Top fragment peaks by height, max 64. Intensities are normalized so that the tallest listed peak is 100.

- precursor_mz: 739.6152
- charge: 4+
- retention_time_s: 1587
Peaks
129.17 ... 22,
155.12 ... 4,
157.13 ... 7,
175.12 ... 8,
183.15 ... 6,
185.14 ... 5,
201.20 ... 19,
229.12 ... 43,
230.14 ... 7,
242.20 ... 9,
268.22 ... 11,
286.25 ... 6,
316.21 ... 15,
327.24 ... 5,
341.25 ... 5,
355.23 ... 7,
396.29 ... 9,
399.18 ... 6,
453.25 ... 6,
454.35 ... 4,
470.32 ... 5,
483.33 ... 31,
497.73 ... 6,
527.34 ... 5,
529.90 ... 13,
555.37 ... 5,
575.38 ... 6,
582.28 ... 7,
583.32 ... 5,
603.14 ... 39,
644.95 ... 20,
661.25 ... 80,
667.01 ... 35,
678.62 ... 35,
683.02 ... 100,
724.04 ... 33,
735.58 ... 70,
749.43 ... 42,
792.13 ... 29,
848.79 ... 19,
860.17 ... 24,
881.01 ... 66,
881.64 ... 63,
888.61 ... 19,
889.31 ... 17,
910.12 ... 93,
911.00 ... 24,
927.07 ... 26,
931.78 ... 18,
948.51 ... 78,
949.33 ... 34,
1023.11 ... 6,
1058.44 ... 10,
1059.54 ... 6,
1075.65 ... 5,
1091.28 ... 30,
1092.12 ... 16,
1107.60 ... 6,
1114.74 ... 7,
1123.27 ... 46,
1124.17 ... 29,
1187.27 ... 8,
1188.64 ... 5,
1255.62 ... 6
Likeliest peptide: IDSPGLKPASQQVYRKEPYSEEM[Oxidation]MR
Confidence: 50%
Other candidates: IDSPGLKPASQQVYRKEPYSEEMM[Oxidation]R - 45%
These differ only in where the modification sits.
Source protein: Zona occludens protein 1 (Tjp1, B9EHJ3) | Residues: 910-934 | Protein's organism: Mus musculus | Precursor neutral mass: 2954.432 Da
Fragment matches (top candidate):
- y1-H2O, 157.13
- y1, 175.12
- a2, 201.20
- b2, 229.12
- b3, 316.21
- y3, 453.25
- b5, 470.32
- y8(2+), 529.90
- a6, 555.37
- y4, 582.28
- b13(2+), 661.25
- b20(3+) or y18(3+), 749.43
- b21(3+) or y19(3+), 792.13
- y21(3+), 848.79
- y22(3+), 881.01
- y23(3+), 910.12
- y14(2+), 931.78
- y24(3+) or b10-H2O, 948.51
- y8, 1058.44
- y8 iso1, 1059.54
- y18(2+) or b20(2+), 1123.27
- y19(2+) or y9, 1187.27

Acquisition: This one is from Mus musculus. Experimental condition: strain: TX1072 female embryonic stem cell line or derived clone; material: embryonic stem cell nuclear extract; extract: anti-FLAG immunoprecipitation, on-bead digest. Protein cleavage by trypsin. Peptides were fragmented with HCD and the spectra were recorded on Orbitrap Fusion. Fragment tolerance: 0.5 m/z.